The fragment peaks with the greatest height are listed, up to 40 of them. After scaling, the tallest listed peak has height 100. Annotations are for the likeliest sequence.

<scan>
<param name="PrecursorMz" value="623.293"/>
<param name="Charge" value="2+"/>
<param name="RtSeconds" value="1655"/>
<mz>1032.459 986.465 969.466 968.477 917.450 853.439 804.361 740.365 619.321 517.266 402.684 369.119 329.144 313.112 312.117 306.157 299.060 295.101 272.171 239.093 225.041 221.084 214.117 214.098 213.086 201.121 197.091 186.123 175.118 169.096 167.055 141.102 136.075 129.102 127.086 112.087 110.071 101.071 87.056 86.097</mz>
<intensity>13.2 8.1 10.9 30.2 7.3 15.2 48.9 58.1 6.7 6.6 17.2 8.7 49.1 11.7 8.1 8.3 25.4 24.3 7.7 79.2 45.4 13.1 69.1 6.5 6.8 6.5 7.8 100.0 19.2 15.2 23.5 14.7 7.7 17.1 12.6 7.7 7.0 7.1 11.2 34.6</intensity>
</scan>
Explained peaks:
86.10,imm(L/I)
87.06,a1
101.07,imm(Q)
112.09,imm(R-17)
175.12,y1
186.12,a2
197.09,b2-17
214.12,b2
312.12,b3-17
329.14,b3
402.68,y6^2
740.37,y6-64
804.36,y6
917.45,y7
968.48,y8-64
Best hit: NVDLPQEM(ox)QR
Probability: 0.90
Also possible: none
Modifications: oxidation on M8 | Theoretical neutral mass: 1244.5819 Da | Matched intensity: 54% | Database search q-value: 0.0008 | Taxon: Nitrospira moscoviensis | Order not fixed by the main ion series: N1-V2, P5-Q9

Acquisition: The sample material stems from Nitrospira moscoviensis. Sample details: run type: fraction series; strain: M-1; genome: NZ_CP011801.1; material: cells; medium: NOB mineral salts medium with nitrite; setting: membrane bioreactor, steady state; extract: soluble protein fraction, high pH reversed-phase fractionated; fraction: high pH fraction 2. Digestion enzyme: trypsin. Source instrument: Q Exactive.